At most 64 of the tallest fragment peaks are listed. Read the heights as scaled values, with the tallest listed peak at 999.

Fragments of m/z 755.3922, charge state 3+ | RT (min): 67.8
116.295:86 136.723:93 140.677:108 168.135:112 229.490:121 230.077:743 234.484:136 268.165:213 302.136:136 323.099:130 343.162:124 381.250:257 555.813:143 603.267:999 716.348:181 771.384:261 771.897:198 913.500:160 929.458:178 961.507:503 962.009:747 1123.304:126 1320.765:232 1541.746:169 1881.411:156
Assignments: 603.267 [y5]; 302.136 [y5++]; 716.348 [y6 +I]; 929.458 [y8 +NV]; 771.384 [y13++]; 961.507 [y17++]; 230.077 [b2 +DN]; 343.162 [b3 +I]; 268.165 [int(IPG)]; 381.250 [int(IPGL)]; 962.009 [y17++ 13C]
Leading candidate: DNIPGLLPKC[Carbamidomethyl]NLNVIPGNC[Carbamidomethyl]R [good, 90%]
Modifications: carbamidomethylation on C10 and carbamidomethylation on C19
Monoisotopic mass: 2263.1565 Da
Explained intensity: 69%
Bond coverage: 6 of 19
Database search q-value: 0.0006
Species: Lepeophtheirus salmonis
Residues whose order the peaks leave open: D1-N2, P4-L7, P8-L12, N13-V14, P16-R20

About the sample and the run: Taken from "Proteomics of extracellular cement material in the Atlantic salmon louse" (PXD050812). Taxonomy: Lepeophtheirus salmonis. The study characterises major vault protein paralogues in the salmon louse and their expression across tissues. A single gel band at about 100 kDa from cement of adult female lice was analysed by proteomics to identify the protein. The proteins had been digested by trypsin. Acquisition details: instrument Orbitrap Eclipse, fragmentation HCD.